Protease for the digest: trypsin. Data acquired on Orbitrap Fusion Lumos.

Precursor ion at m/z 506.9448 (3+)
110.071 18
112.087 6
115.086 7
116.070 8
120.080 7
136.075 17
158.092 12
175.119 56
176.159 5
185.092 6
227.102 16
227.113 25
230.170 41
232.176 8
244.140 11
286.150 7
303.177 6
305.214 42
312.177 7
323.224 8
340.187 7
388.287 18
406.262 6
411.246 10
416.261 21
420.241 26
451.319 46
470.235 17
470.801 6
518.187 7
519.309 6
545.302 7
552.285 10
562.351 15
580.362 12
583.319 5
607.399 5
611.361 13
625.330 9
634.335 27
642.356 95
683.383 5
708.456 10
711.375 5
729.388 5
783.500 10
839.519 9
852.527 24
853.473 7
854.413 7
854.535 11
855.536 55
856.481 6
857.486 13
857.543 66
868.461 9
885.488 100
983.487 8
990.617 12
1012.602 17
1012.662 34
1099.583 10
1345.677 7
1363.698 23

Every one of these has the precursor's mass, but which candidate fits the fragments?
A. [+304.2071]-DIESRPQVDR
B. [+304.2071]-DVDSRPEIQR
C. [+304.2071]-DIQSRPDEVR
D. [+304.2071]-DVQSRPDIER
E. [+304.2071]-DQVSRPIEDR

B, [+304.2071]-DVDSRPEIQR. Matched b and y ions per candidate: 3 for A, 11 for B, 3 for C, 4 for D and 3 for E.

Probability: 99%
Annotation: 112.09 -> Imm-R-NH3 | 158.09 -> y1-NH3 | 175.12 -> y1 | 286.15 -> y2-NH3 | 303.18 -> y2 | 305.21 -> tag ion | 340.19 -> int(PEI) | 416.26 -> y3 | 420.24 -> b1 | 470.24 -> int(SRPE) | 519.31 -> b2 | 545.30 -> y4 | 552.29 -> b7^2 | 625.33 -> y5-NH3 | 634.34 -> b3 | 642.36 -> y5 | 868.46 -> y7-NH3 | 885.49 -> y7 | 983.49 -> y8-NH3 | 1099.58 -> y9